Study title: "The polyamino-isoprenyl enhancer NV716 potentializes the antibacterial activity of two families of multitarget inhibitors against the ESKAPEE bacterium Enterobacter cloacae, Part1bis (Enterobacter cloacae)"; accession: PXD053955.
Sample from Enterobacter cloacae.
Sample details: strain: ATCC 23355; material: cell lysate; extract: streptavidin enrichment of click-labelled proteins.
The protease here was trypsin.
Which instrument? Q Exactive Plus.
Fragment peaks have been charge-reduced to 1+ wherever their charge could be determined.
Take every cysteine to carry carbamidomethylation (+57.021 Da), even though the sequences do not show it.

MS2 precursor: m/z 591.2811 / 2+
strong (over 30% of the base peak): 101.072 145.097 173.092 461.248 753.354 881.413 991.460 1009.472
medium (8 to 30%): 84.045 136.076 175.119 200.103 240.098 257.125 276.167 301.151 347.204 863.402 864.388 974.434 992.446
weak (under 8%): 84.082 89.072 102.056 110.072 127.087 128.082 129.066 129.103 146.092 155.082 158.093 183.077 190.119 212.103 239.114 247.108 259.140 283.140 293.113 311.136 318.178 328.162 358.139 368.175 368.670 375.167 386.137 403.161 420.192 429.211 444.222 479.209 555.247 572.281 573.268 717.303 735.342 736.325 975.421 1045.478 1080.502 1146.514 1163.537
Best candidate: TAQQYENATR
Probability correct: 0.99
Chemical formula: C48H76N16O19; Cleavages seen: 8 of 9; Measured neutral mass: 1180.548 Da; Residues the ladder does not order: Y5-E6
Annotated peaks: 84.045: E-H2O immonium, 101.072: Q immonium, 102.056: E immonium, 136.076: Y immonium, 145.097: a2, 155.082: b2-H2O, 158.093: y1-NH3, 173.092: b2, 175.119: y1, 200.103: int(AQ), 257.125: int(QQ), 259.140: y2-NH3, 276.167: y2, 283.140: b3-H2O, 293.113: int(YE), 301.151: b3, 328.162: int(AQQ), 347.204: y3, 368.175: y6-H2O++, 368.670: y6-NH3++, 420.192: int(QQY), 429.211: b4, 444.222: y4-NH3, 461.248: y4, 572.281: y5-H2O, 573.268: y5-NH3, 735.342: y6-H2O, 736.325: y6-NH3, 753.354: y6, 863.402: y7-H2O, 864.388: y7-NH3, 881.413: y7, 991.460: y8-H2O, 992.446: y8-NH3, 1009.472: y8, 1080.502: y9